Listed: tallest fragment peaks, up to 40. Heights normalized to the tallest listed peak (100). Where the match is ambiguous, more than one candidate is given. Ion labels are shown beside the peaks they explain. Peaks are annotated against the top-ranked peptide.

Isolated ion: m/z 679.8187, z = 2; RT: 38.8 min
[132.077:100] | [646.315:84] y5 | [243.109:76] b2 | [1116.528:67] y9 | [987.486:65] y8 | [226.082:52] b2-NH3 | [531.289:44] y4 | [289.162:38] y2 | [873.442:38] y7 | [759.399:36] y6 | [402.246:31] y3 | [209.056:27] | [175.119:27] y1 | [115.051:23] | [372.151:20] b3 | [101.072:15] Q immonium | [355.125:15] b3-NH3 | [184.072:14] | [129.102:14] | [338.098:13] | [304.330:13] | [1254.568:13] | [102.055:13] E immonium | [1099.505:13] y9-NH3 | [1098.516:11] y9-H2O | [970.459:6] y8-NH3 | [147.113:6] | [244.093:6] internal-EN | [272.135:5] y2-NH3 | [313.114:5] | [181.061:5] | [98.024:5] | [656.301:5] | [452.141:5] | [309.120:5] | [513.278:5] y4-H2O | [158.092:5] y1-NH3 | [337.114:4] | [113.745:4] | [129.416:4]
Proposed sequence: NQENNLDEINR, 99%
Modified residues: none | Monoisotopic mass: 1357.6222 Da | Share of listed intensity explained: 72% | Cleavages seen: 9 of 10 | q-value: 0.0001 | Neutral mass: 1357.623 Da | Residues the ladder does not order: N1-Q2

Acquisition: Digest: trypsin. MS used: Q Exactive.